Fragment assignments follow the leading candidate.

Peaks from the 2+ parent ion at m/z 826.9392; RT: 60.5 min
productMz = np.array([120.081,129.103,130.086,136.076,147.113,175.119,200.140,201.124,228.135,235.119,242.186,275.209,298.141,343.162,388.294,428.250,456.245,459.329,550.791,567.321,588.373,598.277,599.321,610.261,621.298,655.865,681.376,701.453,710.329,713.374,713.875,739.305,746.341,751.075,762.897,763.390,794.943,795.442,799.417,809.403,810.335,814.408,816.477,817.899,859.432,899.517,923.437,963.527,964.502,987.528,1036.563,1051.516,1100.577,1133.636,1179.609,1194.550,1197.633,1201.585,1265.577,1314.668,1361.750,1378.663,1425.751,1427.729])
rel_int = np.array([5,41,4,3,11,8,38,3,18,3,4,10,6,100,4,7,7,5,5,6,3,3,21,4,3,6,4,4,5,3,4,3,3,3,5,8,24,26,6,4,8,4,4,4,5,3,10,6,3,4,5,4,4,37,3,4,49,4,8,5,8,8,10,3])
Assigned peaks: 147.113 = y(1), 275.209 = y(2), 388.294 = y(3), 459.329 = y(4), 588.373 = y(5), 701.453 = y(6), 816.477 = y(7), 963.527 = y(8), 1100.577 = y(9), 550.791 = y(9) 2+, 1197.633 = y(10), 599.321 = y(10) 2+, 655.865 = y(11) 2+, 1425.751 = y(12), 713.374 = y(12) 2+, 228.135 = b(2), 343.162 = b(3), 456.245 = b(4), 1194.550 = b(10), 1265.577 = b(11), 1378.663 = b(12), 129.103 = y(1)-H2O, 130.086 = y(1)-NH3, 899.517 = y(8)-CH4SO, 1133.636 = y(10)-CH4SO, 1179.609 = y(10)-H2O, 567.321 = y(10)-CH4SO 2+, 1361.750 = y(12)-CH4SO, 681.376 = y(12)-CH4SO 2+, 1201.585 = b(11)-CH4SO, 1314.668 = b(12)-CH4SO, 200.140 = a(2), 428.250 = a(4), 794.943 = parent-CH4SO 2+, 235.119 = PH internal, 242.186 = LK internal, 739.305 = PHM(ox)DIE internal, 713.875 = y(12) 2+ 13C, 795.442 = parent-CH4SO 2+ 13C
Hits:
#1 (cam)-AVDIPHM(ox)DIEALKK (likely)

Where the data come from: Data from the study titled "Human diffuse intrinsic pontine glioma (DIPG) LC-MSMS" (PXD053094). The sample was taken from Homo sapiens. Conditions of this sample: material: anti-Flag immunoprecipitate from whole-cell lysate; extract: Flag affinity pull-down, SDS-PAGE gel bands. Digestion of the proteins employed trypsin. MS2 spectra: HCD, acquired on Q Exactive HF.